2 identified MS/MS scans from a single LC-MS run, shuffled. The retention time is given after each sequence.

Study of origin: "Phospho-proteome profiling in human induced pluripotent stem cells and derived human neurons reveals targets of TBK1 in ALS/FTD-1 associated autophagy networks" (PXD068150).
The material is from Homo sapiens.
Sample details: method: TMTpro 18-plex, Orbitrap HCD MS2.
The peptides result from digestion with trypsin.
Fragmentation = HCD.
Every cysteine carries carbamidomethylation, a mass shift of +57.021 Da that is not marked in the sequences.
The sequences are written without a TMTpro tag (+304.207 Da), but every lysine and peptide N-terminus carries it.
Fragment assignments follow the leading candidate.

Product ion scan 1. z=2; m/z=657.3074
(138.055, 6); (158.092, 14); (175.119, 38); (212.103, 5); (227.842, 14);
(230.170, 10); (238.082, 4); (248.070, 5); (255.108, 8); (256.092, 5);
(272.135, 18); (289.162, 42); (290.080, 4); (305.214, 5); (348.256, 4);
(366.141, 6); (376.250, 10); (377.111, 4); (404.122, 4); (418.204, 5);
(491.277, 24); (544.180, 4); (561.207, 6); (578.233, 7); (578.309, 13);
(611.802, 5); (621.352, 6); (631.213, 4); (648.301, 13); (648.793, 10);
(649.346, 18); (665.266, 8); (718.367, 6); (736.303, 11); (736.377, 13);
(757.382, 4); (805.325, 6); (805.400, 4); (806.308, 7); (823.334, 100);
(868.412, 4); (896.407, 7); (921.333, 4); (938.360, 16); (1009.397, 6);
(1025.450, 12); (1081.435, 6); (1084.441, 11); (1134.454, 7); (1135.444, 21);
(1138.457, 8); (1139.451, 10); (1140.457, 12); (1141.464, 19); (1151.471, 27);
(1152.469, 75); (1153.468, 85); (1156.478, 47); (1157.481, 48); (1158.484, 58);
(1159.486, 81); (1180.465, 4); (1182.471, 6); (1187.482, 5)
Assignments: 175.119 is y1, 289.162 is y2, 418.204 is y3, 578.233 is y4, 665.266 is y5, 736.303 is y6, 823.334 is y7, 938.360 is y8, 376.250 is b1, 491.277 is b2, 578.309 is b3, 649.346 is b4, 736.377 is b5, 896.407 is b6, 1025.450 is b7, 158.092 is y1-NH3, 272.135 is y2-NH3, 561.207 is y4-NH3, 805.325 is y7-H2O, 806.308 is y7-NH3, 921.333 is y8-NH3, 718.367 is b5-H2O, 348.256 is a1, 621.352 is a4, 868.412 is a6, 648.301 is precursor-H2O^2+, 648.793 is precursor-NH3^2+, 377.111 is internal SCE, 404.122 is internal CEN, 305.214 is whole tag
What it could be:
* ADSASCENR, 99%
Eluted at 62.2 min

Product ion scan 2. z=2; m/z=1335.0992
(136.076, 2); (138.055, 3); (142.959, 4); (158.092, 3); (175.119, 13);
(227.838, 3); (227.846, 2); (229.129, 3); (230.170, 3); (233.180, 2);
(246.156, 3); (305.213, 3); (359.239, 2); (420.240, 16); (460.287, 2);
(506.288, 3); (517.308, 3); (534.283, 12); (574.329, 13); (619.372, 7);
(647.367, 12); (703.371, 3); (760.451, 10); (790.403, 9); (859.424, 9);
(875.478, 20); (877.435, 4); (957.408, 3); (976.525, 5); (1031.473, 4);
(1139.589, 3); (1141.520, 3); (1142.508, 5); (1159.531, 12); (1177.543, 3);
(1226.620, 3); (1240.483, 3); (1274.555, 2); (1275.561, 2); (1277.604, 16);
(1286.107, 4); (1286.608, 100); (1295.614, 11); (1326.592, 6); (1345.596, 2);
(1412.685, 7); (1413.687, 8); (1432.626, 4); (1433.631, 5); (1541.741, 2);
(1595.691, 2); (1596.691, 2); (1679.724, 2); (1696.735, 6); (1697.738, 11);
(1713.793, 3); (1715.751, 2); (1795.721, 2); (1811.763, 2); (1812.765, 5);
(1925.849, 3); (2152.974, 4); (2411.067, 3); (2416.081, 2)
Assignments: 175.119 is y1, 246.156 is y2, 359.239 is y3, 460.287 is y4, 517.308 is y5, 574.329 is y6, 703.371 is y7, 790.403 is y8, 957.408 is y9, 420.240 is b1, 534.283 is b2, 647.367 is b3, 760.451 is b4, 875.478 is b5, 976.525 is b6, 1139.589 is b7, 1226.620 is b8, 1412.685 is b10, 158.092 is y1-NH3, 229.129 is y2-NH3, 859.424 is y9-H3PO4, 1031.473 is y11-H3PO4, 1159.531 is y12-H3PO4, 1240.483 is y12-NH3, 1274.555 is y13-H3PO4, 1345.596 is y14-H3PO4, 1432.626 is y15-H3PO4, 1595.691 is y16-H3PO4, 1696.735 is y17-H3PO4, 1811.763 is y18-H3PO4, 506.288 is a2, 619.372 is a3, 1286.107 is precursor-H3PO4^2+, 1326.592 is precursor-NH3^2+, 136.076 is Imm-Y, 305.213 is whole tag, 1275.561 is y13-H3PO4 M+1, 1413.687 is b10 M+1, 1433.631 is y15-H3PO4 M+1, 1596.691 is y16-H3PO4 M+1, 1697.738 is y17-H3PO4 M+1
What it could be:
* DNLLDTYSADQGDS[+79.9663]SEGGTLAR, 98%
Eluted at 170.8 min